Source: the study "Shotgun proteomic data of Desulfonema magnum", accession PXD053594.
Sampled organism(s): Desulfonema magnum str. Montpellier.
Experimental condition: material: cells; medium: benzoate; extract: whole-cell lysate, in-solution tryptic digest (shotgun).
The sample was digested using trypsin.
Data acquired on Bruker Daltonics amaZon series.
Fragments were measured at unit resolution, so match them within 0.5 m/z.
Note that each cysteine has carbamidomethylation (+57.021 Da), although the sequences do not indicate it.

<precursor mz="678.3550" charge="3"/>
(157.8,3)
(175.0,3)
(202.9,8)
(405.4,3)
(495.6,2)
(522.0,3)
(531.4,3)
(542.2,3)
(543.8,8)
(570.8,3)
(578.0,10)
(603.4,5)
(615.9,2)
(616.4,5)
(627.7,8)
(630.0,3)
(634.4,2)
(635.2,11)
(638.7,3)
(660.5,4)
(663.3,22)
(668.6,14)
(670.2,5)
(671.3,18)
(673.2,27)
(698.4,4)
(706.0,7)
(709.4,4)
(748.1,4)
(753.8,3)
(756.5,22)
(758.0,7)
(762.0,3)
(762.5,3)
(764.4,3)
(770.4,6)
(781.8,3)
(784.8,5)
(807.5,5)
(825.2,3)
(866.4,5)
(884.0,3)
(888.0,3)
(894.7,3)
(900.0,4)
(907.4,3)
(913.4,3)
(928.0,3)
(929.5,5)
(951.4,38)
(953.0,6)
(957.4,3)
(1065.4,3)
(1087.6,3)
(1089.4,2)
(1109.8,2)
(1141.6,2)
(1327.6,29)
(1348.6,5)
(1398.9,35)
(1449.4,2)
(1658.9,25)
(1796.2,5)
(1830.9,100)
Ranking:
- MAGDFLAQLPWVNEEGKK, fairly confident, 90%
Modifications: none | Elemental formula: C92H141N23O27S | Calculated mass: 2032.0088 Da | Error: +16.9 ppm | Bond coverage: 8 of 17 | Source protein: Phasin domain-containing protein (dnm_047690, A0A975GPD3) | Organism: Desulfonema magnum | Observed mass: 2032.043 Da | Stretches of unproven order: G3-D4, Q8-L9, P10-W11, V12-K18
Peak identities: 543.8 is y9(2+), 1327.6 is y11, 1398.9 is y12, 756.5 is y13(2+), 1658.9 is y14, 1830.9 is y16, 951.4 is y17(2+), 202.9 is b2, 522.0 is b5, 635.2 is b6, 615.9 is b11(2+), 929.5 is b9-H2O, 175.0 is a2